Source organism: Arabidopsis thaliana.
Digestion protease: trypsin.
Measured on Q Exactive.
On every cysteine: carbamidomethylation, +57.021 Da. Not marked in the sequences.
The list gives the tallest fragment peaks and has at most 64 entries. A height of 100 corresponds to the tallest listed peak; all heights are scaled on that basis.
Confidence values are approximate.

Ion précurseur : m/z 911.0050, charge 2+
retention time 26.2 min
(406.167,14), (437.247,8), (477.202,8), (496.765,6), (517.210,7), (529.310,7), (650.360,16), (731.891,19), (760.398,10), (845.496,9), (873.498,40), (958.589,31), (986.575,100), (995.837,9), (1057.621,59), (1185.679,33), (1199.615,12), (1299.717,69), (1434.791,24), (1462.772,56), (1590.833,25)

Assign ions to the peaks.
b6 760.398
b7 +L 873.498
b7^2 437.247
b8 +I 986.575
b9 +A 1057.621
b9^2 529.310
b10 +Q 1185.679
b11 +N 1299.717
b11^2 650.360
b12 +Y 1462.772
b12^2 731.891
b13 +Q 1590.833
a7 845.496
internal QNY 406.167

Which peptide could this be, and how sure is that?
FVQRTQLIAQNYQVI
Estimated confidence: 99%